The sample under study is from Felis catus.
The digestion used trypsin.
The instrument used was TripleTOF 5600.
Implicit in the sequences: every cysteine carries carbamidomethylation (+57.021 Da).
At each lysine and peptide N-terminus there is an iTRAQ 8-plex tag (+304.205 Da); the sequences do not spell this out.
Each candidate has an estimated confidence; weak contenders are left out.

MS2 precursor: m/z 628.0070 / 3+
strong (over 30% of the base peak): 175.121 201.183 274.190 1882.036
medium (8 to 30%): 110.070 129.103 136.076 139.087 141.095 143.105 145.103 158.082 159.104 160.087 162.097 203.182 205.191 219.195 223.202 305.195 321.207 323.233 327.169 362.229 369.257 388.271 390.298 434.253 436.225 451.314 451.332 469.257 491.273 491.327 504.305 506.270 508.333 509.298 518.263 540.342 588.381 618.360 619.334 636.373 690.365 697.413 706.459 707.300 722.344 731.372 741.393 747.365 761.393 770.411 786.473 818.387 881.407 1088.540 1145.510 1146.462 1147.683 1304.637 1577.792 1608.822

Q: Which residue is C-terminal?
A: Arginine, i.e. R.

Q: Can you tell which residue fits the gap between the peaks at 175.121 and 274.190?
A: For a gap of 99.069, the match is valine (V), with residue mass 99.068.

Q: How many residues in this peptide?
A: It contains 10 residues.

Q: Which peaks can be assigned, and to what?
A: 175.121 y1 +R, 274.190 y2 +V, 518.263 y4 +ED, 881.407 y7 +FSE, 1145.510 y9 +TY, 369.257 b1++ +K, 618.360 b5++, 1608.822 b8 +EED, 136.076 immonium Y

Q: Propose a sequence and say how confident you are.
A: KTYFSEEDVR (prob. 99%)

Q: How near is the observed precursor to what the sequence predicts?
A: The mass error is -5.4 ppm, as the calculated m/z is 628.0104.

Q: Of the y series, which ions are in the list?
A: y1, y2, y4, y7 and y9.